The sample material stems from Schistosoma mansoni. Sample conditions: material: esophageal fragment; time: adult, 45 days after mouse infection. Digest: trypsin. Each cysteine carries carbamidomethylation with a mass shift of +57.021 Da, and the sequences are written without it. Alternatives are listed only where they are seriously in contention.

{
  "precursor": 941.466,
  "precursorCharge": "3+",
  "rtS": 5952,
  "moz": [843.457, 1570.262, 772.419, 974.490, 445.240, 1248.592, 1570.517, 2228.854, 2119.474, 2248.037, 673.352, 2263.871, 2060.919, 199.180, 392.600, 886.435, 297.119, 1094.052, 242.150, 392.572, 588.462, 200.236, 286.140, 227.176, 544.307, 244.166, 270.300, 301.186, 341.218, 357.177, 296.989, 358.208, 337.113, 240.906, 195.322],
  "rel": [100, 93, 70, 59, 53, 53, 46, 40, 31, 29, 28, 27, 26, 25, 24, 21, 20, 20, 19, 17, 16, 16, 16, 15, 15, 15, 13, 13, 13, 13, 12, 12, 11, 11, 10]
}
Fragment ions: 244.17 is y2+ +PK; 301.19 is y3+ +G; 358.21 is y4+ +G; 445.24 is y5+ +S; 544.31 is y6+ +V; 673.35 is y7+ +E; 772.42 is y8+ +V; 843.46 is y9+ +A; 974.49 is y10+ +M; 227.18 is b2+ +LI; 341.22 is b3+ +N; 886.44 is b8+; 1248.59 is b11+ +FSQ; 199.18 is a2+; 286.14 is int. AVD; 357.18 is int. AVDA
Possible sequences:
* LINLDADMFSQMAVDALMAVEVSGGPK, 0.99
Modifications: none
Chemical formula: C122H200N30O40S3
Calculated monoisotopic mass: 2821.3700 Da
Explained intensity: 52%
Backbone bonds with an ion: 13 of 26
Observed mass: 2821.376 Da